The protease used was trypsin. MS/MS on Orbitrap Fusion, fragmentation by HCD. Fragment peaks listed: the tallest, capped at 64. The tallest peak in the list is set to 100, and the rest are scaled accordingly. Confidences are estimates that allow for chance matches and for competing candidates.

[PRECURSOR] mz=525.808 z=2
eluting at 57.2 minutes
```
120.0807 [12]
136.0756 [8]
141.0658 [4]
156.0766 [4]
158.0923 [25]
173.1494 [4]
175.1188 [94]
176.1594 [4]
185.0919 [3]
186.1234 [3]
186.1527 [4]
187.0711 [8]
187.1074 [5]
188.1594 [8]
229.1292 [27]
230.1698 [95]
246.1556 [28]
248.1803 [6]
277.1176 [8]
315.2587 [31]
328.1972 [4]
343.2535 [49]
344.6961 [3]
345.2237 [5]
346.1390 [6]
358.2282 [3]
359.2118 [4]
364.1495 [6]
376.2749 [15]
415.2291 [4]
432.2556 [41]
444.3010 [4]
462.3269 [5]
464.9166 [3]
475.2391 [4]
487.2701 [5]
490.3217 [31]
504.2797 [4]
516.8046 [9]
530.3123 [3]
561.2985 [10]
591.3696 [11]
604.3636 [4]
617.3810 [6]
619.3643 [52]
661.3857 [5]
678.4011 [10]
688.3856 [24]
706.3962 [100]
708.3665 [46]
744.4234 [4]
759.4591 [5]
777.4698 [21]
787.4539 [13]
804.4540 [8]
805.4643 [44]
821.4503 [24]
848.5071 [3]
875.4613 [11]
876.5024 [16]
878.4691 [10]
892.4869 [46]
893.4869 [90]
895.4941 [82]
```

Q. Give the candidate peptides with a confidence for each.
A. [TMT6plex]-LFESVAR (confidence 0.99)

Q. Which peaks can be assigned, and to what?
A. 175.1188 (y1), 246.1556 (y2), 345.2237 (y3), 432.2556 (y4), 561.2985 (y5), 708.3665 (y6), 343.2535 (b1), 490.3217 (b2), 619.3643 (b3), 706.3962 (b4), 805.4643 (b5), 876.5024 (b6), 158.0923 (y1-NH3), 229.1292 (y2-NH3), 328.1972 (y3-NH3), 415.2291 (y4-NH3), 688.3856 (b4-H2O), 787.4539 (b5-H2O), 315.2587 (a1), 462.3269 (a2), 591.3696 (a3), 678.4011 (a4), 777.4698 (a5), 848.5071 (a6), 516.8046 (prec-H2O^2), 187.1074 (SV internal), 277.1176 (FE internal), 346.1390 (FES-H2O internal), 364.1495 (FES internal), 120.0807 (immonium F), 230.1698 (whole tag)

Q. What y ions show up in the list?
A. y1, y2, y3, y4, y5 and y6.

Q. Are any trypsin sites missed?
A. It has none.

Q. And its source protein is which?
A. Not1, isoform H (Not1, A0A0B4LEZ3), residues 2477 to 2483.